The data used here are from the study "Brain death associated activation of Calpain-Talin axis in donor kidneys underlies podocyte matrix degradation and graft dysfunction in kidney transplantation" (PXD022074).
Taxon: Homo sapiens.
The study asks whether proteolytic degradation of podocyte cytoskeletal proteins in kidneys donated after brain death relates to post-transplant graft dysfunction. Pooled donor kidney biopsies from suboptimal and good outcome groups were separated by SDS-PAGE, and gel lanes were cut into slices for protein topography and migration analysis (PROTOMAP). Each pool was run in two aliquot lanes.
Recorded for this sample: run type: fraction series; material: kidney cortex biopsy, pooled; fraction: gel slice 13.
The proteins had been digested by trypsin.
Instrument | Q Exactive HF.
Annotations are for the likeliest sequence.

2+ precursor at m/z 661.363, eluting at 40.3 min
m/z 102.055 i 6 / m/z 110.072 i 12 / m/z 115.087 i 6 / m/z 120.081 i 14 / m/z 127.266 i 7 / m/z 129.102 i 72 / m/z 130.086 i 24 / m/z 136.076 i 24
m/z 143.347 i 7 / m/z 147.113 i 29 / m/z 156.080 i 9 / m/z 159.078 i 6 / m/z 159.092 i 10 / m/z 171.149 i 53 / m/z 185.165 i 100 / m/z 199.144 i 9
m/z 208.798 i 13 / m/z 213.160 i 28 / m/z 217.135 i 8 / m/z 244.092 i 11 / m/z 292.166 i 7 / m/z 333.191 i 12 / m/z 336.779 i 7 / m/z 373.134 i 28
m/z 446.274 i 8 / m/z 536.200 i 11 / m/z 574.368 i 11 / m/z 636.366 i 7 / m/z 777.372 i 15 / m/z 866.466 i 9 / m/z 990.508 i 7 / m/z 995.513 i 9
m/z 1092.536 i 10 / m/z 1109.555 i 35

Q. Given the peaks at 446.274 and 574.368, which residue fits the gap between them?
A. They sit 128.094 apart, and that matches lysine (K) (residue mass 128.095).

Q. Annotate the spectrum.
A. 185.165 a2, 129.102 y1-H2O, 1109.555 y8, 147.113 y1, 373.134 internal NEE, 213.160 b2, 136.076 imm(Y), 130.086 y1-NH3, 333.191 y2, 244.092 internal NE, 536.200 internal NEEY, 574.368 y4, 1092.536 y8-NH3, 159.092 imm(W), 995.513 y7, 866.466 y6, 446.274 y3, 292.166 internal YK, 102.055 imm(E)

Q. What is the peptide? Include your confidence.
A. VINEEYKIWK
Assignment confidence: almost certain, 99%

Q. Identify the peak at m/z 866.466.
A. Assignment for m/z 866.466: y6, i.e. the last 6 residues (EYKIWK), charge 1+.